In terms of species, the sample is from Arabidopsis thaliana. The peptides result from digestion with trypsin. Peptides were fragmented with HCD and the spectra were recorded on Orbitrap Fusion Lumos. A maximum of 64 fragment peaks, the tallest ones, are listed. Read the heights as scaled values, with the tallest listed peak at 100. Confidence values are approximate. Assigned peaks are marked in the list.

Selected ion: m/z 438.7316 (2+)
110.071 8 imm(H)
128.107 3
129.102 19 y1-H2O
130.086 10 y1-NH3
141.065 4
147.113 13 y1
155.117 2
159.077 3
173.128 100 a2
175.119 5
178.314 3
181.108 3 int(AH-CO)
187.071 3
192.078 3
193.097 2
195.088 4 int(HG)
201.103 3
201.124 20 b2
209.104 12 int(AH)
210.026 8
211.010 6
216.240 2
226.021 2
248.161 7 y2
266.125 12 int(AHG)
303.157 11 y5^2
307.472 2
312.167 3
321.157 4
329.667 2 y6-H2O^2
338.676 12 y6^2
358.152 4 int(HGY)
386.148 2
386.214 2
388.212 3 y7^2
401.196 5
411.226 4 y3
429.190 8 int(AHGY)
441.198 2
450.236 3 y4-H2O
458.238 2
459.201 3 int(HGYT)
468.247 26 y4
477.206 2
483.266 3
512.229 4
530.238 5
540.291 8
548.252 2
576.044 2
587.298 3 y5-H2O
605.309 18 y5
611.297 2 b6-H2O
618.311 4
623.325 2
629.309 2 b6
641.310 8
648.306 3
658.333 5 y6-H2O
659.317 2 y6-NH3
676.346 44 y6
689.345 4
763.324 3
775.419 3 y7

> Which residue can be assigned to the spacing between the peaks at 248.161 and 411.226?
With a residue mass of 163.063, tyrosine (Y) matches the gap of 163.065.

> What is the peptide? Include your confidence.
TVAHGYTK (0.99)

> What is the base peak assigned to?
The peak at m/z 173.128 is assigned to a2, which represents the first 2 residues (TV), charge 1+, minus CO.